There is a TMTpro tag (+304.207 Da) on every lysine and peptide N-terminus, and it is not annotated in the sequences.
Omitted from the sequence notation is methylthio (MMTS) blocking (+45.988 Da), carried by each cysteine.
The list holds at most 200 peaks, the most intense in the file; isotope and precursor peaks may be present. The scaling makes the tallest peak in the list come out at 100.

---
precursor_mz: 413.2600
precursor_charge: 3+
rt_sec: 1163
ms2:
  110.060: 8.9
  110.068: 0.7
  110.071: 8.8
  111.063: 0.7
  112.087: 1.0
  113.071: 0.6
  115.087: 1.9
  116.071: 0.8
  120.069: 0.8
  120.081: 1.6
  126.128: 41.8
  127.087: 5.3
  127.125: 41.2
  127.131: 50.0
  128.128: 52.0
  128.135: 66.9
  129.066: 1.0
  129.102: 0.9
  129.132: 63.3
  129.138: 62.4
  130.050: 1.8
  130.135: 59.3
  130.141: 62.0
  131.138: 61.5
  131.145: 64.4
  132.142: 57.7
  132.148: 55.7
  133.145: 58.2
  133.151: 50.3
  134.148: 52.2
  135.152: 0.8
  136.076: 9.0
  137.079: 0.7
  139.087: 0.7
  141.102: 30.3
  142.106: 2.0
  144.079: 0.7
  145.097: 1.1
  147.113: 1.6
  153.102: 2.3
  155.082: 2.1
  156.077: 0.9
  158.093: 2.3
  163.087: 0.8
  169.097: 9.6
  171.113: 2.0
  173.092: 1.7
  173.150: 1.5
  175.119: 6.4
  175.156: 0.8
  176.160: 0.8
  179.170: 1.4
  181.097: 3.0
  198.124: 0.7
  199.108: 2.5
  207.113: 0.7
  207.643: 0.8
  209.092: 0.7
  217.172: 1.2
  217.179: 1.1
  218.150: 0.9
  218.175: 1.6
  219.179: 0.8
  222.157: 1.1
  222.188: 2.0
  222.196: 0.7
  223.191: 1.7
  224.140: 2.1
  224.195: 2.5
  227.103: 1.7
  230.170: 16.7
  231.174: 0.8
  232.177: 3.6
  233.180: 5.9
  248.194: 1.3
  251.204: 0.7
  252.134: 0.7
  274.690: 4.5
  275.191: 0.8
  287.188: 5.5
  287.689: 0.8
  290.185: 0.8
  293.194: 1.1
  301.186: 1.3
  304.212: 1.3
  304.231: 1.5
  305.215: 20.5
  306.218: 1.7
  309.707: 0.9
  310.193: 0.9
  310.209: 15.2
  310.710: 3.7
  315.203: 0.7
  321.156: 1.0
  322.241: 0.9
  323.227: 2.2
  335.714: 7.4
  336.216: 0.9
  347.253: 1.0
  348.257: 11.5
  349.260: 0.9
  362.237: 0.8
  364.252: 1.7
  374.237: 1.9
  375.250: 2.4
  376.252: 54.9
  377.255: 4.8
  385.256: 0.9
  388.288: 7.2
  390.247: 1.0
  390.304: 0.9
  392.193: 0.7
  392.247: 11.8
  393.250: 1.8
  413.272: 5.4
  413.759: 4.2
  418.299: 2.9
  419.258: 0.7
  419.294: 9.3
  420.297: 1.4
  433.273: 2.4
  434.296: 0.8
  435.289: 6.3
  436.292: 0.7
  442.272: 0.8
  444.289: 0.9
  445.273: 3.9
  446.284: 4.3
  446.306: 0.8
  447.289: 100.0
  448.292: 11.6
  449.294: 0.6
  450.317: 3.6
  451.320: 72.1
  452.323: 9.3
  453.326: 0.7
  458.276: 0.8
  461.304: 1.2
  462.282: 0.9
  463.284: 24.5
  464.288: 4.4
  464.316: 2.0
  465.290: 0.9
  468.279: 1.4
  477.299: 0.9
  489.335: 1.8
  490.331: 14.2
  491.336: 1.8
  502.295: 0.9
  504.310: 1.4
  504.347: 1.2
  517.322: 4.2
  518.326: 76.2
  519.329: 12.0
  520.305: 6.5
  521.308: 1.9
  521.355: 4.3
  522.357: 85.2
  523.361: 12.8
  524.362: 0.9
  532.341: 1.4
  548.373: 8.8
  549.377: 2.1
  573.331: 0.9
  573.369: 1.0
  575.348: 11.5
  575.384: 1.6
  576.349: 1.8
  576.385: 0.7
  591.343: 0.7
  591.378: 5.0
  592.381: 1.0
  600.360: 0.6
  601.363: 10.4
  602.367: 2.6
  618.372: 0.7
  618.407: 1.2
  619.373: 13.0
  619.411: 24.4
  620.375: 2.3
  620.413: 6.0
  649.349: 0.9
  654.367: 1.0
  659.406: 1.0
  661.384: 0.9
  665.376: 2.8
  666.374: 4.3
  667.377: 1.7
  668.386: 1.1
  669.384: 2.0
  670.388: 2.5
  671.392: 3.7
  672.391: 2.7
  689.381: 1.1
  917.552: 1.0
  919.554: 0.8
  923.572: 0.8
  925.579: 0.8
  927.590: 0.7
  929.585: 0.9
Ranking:
1. AAATPAK [0.98]
Calculated monoisotopic mass: 1236.7687 Da | Mass error: -8.5 ppm | Cleavages seen: 6 of 6 | Source protein: Nucleolin (NCL, P19338) | Protein positions: 89-95 | Neutral mass: 1236.758 Da | Order not fixed by the main ion series: none
What each peak is: 126.128 = tag reporter, 127.125 = tag reporter, 127.131 = tag reporter, 128.128 = tag reporter, 128.135 = tag reporter, 129.132 = tag reporter, 129.138 = tag reporter, 130.135 = tag reporter, 130.141 = tag reporter, 131.138 = tag reporter, 131.145 = tag reporter, 132.142 = tag reporter, 132.148 = tag reporter, 133.145 = tag reporter, 133.151 = tag reporter, 134.148 = tag reporter, 135.152 = tag reporter, 141.102 = int. PA-28, 142.106 = int. PA-28 13C, 145.097 = int. AT-28, 155.082 = int. AT-18, 169.097 = int. PA, 171.113 = int. TP-28, 173.092 = int. AT, 181.097 = int. TP-18, 199.108 = int. TP, 305.215 = tag ion, 306.218 = tag ion 13C, 310.209 = y3^2+, 310.710 = y3^2+ 13C, 348.257 = a1, 349.260 = a1 13C, 376.252 = b1, 377.255 = b1 13C, 419.294 = a2, 420.297 = a2 13C, 434.296 = y1-17, 447.289 = b2, 448.292 = b2 13C, 449.294 = b2 13C2, 451.320 = y1, 452.323 = y1 13C, 453.326 = y1 13C2, 490.331 = a3, 491.336 = a3 13C, 504.347 = y2-18, 518.326 = b3, 519.329 = b3 13C, 522.357 = y2, 523.361 = y2 13C, 524.362 = y2 13C2, 591.378 = a4, 592.381 = a4 13C, 601.363 = b4-18, 602.367 = b4-18 13C, 619.373 = b4, 619.411 = y3, 620.375 = b4 13C, 620.413 = y3 13C

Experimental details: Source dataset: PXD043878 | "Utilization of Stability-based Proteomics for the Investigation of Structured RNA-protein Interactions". Species of origin: Homo sapiens. Recorded for this sample: strain: LNCaP; material: nuclear lysate. Enzyme used for proteolysis: trypsin. Instrument = Orbitrap Exploris 480; fragmentation = HCD.